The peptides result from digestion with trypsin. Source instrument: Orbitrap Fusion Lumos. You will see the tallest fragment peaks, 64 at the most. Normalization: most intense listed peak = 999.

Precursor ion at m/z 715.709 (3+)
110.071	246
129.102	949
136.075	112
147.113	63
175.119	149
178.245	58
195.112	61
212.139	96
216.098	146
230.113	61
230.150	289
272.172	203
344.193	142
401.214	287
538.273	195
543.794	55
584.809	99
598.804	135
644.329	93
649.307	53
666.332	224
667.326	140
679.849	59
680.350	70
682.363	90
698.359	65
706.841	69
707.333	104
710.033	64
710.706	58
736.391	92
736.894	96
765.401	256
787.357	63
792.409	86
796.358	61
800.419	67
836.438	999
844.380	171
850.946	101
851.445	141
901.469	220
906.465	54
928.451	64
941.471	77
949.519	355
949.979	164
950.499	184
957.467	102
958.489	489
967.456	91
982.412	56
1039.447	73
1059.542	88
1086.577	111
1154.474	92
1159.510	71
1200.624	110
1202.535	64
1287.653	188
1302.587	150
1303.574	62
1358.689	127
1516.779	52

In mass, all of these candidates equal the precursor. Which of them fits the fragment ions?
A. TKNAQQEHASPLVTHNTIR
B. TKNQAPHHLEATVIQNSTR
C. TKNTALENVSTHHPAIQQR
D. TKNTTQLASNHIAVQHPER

D, sequence TKNTTQLASNHIAVQHPER.

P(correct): 99%
Interpreted peaks: imm(H) (110.071), y1 (175.119), b2-H2O (212.139), int NT (216.098), int TQ (230.113), b2 (230.150), b3 (344.193), y3 (401.214), y4 (538.273), y9(2+) (543.794), b11(2+) (598.804), y11(2+) (644.329), y5-NH3 (649.307), y5 (666.332), y12(2+) (679.849), y12(2+) M+1 (680.350), p-NH3(3+) (710.033), y13(2+) (736.391), y13(2+) M+1 (736.894), y6 (765.401), y14(2+) (800.419), y7 (836.438), y15(2+) (850.946), y15(2+) M+1 (851.445), y16(2+) (901.469), y8 (949.519), y17-NH3(2+) (949.979), y17(2+) (958.489), b10 (1059.542), y9 (1086.577), y10 (1200.624), y11 (1287.653), y12 (1358.689)